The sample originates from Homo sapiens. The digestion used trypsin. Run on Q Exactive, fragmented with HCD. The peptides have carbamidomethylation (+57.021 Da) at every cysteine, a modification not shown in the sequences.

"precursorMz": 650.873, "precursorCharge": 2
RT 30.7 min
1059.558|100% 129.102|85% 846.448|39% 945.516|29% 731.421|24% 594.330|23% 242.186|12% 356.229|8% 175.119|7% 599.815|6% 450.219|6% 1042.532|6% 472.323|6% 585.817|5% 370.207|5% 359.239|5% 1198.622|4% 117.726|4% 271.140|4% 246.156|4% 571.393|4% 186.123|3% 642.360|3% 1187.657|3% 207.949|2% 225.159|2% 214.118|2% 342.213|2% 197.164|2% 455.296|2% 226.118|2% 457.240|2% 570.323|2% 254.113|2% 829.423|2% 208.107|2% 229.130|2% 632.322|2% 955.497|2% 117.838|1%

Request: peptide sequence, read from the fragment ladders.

Charge 2+ and m/z 650.873 put the neutral mass of the precursor at 1299.731 Da.

y series from the C-terminal end, starting value H2O + H+ (19.018):
y1 175.119: +156.101 = R
y2 246.156: +71.037 = A
y3 359.239: +113.083 = L/I
y4 472.323: +113.084 = L/I
y5 571.393: +99.070 = V
y6 731.421: +160.028 = C(+57.02)
y7 846.448: +115.027 = D
y8 945.516: +99.068 = V
y9 1059.558: +114.042 = N
y10 1187.657: +128.099 = K
Between the last y ion and the whole peptide (MH+): 113.08 = L/I

With a proton (1.007) as the starting point, the b ladder from the N-terminus reads:
b2 242.186: +241.179 = a gap, perhaps K + L/I
b3 356.229: +114.043 = N
b4 455.296: +99.067 = V
b5 570.323: +115.027 = D
b7 829.423: +259.100 = a gap, perhaps C(+57.02) + V, or M + Q

Match = IKNVDCVLLAR, mass (calc.) = 1299.733 Da. The ladders do not distinguish L from I.

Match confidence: 0.99
Annotation:
  175.12 y1
  186.12 internal-NV-CO
  214.12 internal-NV
  225.16 b2-NH3
  229.13 y2-NH3
  242.19 b2
  246.16 y2
  342.21 y3-NH3
  356.23 b3
  359.24 y3
  455.30 b4
  457.24 internal-KNVD
  472.32 y4
  570.32 b5
  571.39 y5
  585.82 y10-NH3 2+
  594.33 y10 2+
  642.36 precursor-NH3 2+
  731.42 y6
  829.42 b7
  846.45 y7
  945.52 y8
  1042.53 y9-NH3
  1059.56 y9
  1187.66 y10